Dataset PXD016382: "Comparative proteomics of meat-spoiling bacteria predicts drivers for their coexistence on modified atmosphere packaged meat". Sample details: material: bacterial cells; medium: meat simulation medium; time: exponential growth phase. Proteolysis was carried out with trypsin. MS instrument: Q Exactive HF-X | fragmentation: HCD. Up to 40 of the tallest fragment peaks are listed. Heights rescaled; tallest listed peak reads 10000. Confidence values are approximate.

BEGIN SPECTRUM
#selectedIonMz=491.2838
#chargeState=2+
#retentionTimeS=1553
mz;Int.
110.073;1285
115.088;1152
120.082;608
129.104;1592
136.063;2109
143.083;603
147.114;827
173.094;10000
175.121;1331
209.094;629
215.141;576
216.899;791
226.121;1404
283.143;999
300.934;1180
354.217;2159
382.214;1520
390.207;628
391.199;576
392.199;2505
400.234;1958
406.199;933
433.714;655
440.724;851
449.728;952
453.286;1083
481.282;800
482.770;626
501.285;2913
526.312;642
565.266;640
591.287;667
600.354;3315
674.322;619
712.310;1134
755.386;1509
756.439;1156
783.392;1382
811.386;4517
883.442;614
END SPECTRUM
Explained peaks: y1 +R (175.121); y3 +PQ (400.234); y4 +T (501.285); y5 +V (600.354); y7 +GV (756.439); b2 +KN(-nh3) (226.121); b3 +G (283.143); b4 +V (382.214); b5 +V (481.282); b2-17 (209.094); a4 (354.217); a5 (453.286); precursor-17^2 (482.770)
Peptide matches:
- KN(-nh3)GVVTPQR (favoured)